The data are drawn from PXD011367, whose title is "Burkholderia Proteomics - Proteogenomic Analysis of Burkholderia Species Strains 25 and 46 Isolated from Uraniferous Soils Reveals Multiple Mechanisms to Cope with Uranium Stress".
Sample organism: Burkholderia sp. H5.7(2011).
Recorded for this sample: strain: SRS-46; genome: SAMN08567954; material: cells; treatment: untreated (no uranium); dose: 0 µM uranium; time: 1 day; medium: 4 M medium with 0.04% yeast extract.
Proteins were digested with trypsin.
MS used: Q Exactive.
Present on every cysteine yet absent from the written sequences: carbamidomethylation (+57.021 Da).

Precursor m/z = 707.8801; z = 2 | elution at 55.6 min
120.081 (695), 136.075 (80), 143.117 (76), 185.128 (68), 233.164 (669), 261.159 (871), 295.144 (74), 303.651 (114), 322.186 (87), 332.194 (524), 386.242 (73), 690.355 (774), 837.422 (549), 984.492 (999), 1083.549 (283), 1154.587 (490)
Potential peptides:
#1 FLAVFFPAAEFR - confident
Modified residues: none
Molecular formula: C72H99N15O15
Share of listed intensity explained: 95%
Cleavages seen: 6 of 11
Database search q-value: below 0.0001
Precursor neutral mass: 1413.746 Da
Order not shown by the fragments: F1-L2, P7-E10, F11-R12
Peak identities:
m/z 984.49: y8
m/z 261.16: b2
m/z 690.36: y6
m/z 120.08: imm(F)
m/z 233.16: a2
m/z 837.42: y7
m/z 332.19: b3
m/z 1154.59: y10
m/z 1083.55: y9
m/z 322.19: y2
m/z 295.14: internal FF
m/z 185.13: internal LA